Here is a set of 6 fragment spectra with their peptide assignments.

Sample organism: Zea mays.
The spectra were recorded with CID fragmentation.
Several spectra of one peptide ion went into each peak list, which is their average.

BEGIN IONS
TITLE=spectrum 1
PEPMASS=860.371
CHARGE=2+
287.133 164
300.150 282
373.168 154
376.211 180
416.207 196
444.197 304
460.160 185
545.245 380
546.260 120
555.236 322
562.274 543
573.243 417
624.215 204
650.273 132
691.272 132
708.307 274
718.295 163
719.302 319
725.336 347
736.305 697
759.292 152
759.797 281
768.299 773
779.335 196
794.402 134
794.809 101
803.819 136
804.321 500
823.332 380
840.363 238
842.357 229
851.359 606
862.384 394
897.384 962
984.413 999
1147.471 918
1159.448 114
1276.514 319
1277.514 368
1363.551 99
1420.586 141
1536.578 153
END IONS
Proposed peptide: LADGSEYSGDYGEAGTK
Conf.: high, 99%
Other possibilities: -
Molecular formula: C72H106N18O31
Calculated monoisotopic mass: 1718.7271 Da
Bonds covered: 12 of 16
Annotation:
b3: 300.150
y4: 376.211
a5: 416.207
b5: 444.197
y6-NH3: 545.245
b6-H2O: 555.236
y6: 562.274
b6: 573.243
y7-NH3: 708.307
b7-H2O: 718.295
y7: 725.336
b7: 736.305
y15-H2O^2+: 759.292
y15-NH3^2+: 759.797
y15^2+: 768.299
y16-H2O^2+: 794.809
y16^2+: 803.819
b8: 823.332
y8: 840.363
precursor-H2O^2+: 851.359
y9: 897.384
y10: 984.413
y11: 1147.471
y12: 1276.514
y12 isotope: 1277.514
y13: 1363.551

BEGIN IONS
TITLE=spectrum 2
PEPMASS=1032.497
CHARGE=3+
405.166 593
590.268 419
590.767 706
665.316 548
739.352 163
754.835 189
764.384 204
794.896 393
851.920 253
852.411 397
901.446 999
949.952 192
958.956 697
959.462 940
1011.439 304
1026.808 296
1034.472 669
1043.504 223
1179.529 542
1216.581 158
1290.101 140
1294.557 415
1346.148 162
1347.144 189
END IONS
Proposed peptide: KPSPEFYLQAADQLNVDPASC[+57.0215]VFIDDR
Conf.: fairly high, 90%
Other possibilities: -
Molecular formula: C137H207N35O45S
Calculated monoisotopic mass: 3094.4706 Da
Bonds covered: 8 of 26
Annotation:
y3: 405.166
y10^2+: 590.268
y5: 665.316
y6: 764.384
b14^2+: 794.896
b15^2+: 851.920
b15^2+ isotope: 852.411
b16^2+: 901.446
b17-H2O^2+: 949.952
b17^2+: 958.956
b17^2+ isotope: 959.462
y8: 1011.439
precursor-NH3^3+: 1026.808
y10: 1179.529
y11: 1294.557
b24^2+: 1346.148

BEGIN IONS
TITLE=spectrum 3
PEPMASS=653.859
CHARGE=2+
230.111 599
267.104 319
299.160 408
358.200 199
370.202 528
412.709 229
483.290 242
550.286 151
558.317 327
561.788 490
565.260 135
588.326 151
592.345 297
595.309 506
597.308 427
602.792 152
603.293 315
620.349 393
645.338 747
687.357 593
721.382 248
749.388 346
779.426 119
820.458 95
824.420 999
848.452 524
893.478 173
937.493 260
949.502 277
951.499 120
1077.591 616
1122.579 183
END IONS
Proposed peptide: LANAIHEVTKPN
Conf.: high, 99%
Other possibilities: -
Molecular formula: C57H95N17O18
Calculated monoisotopic mass: 1305.7041 Da
Bonds covered: 10 of 11
Annotation:
y2: 230.111
internal HE: 267.104
b3: 299.160
y3: 358.200
b4: 370.202
y7^2+: 412.709
b5: 483.290
y5: 558.317
y10^2+: 561.788
a6: 592.345
y11^2+: 597.308
b6: 620.349
precursor-NH3^2+: 645.338
y6: 687.357
a7: 721.382
b7: 749.388
a8: 820.458
y7: 824.420
b8: 848.452
y8: 937.493
b9: 949.502
b10: 1077.591
y10: 1122.579

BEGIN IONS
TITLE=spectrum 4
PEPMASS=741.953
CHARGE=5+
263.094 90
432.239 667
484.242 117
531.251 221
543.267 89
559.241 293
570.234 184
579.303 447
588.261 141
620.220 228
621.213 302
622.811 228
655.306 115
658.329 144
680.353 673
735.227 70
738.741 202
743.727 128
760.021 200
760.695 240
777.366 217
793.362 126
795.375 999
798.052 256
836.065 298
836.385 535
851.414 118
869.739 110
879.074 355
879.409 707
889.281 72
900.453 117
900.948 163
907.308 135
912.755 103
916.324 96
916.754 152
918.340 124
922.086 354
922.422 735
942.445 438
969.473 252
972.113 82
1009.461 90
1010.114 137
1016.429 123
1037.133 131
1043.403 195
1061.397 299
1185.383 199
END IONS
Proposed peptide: KPPHMDTVLSHAESGLVHPDELDEEFDTFPTSK
Conf.: fairly high, 90%
Other possibilities: -
Molecular formula: C163H245N41O56S
Calculated monoisotopic mass: 3704.7305 Da
Bonds covered: 9 of 32
Annotation:
internal FD: 263.094
y4: 432.239
internal PDELD: 570.234
y5: 579.303
y6: 680.353
b21^3+: 760.021
y7-H2O: 777.366
y7: 795.375
b23^3+: 836.065
b23^3+ isotope: 836.385
b24^3+: 879.074
b24^3+ isotope: 879.409
b17^2+: 900.453
b17^2+ isotope: 900.948
b25^3+: 922.086
b25^3+ isotope: 922.422
y8: 942.445
b27^3+: 1009.461

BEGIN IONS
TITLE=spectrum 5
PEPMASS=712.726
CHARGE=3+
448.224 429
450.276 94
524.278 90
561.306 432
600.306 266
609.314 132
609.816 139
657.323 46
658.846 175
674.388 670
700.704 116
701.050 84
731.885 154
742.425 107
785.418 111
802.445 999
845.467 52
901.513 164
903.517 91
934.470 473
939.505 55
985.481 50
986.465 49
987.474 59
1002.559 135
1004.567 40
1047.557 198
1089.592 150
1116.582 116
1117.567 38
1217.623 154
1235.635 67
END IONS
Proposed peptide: IINHPDLMLSTVQLLWSR
Conf.: fairly high, 90%
Other possibilities: -
Molecular formula: C97H158N26O26S
Calculated monoisotopic mass: 2135.1561 Da
Bonds covered: 8 of 17
Annotation:
y3: 448.224
b9^2+: 524.278
y4: 561.306
b11-H2O^2+: 609.314
b11-H2O^2+ isotope: 609.816
internal PDLMLS: 657.323
b12-H2O^2+: 658.846
y5: 674.388
b13^2+: 731.885
b7-H2O: 785.418
y6: 802.445
y7: 901.513
b8: 934.470
y8: 1002.559
b9: 1047.557
y9: 1089.592
b11-H2O: 1217.623
b11: 1235.635

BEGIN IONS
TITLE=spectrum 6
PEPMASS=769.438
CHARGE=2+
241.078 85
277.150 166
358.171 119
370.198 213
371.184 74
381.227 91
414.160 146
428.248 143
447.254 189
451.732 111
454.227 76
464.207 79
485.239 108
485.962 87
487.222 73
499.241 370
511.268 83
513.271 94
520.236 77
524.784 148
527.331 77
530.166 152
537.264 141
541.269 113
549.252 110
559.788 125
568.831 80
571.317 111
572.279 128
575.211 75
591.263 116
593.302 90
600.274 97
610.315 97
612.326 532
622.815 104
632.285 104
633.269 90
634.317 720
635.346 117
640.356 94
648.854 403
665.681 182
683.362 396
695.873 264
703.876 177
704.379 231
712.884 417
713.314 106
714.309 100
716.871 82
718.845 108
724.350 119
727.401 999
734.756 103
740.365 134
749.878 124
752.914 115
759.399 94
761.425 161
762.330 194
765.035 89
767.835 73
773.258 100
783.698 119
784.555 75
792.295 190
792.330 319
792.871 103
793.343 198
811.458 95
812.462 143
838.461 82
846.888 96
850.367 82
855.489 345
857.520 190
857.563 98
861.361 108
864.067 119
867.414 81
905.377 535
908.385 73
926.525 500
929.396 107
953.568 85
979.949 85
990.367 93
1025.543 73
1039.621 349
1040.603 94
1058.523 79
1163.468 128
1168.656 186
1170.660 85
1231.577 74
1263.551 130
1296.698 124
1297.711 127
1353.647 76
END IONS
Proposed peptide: IQQELAKPNVLER
Conf.: high, 99%
Other possibilities: -
Molecular formula: C67H116N20O21
Calculated monoisotopic mass: 1536.8624 Da
Bonds covered: 7 of 12
Annotation:
b3: 370.198
internal QEL: 371.184
y7^2+: 428.248
b4: 499.241
b5: 612.326
y11^2+: 648.854
b6: 683.362
y12-H2O^2+: 703.876
y12-NH3^2+: 704.379
y12^2+: 712.884
y6: 727.401
b7: 811.458
y7-NH3: 838.461
y7: 855.489
y8: 926.525
y9: 1039.621
y10: 1168.656
y11: 1296.698
y11 isotope: 1297.711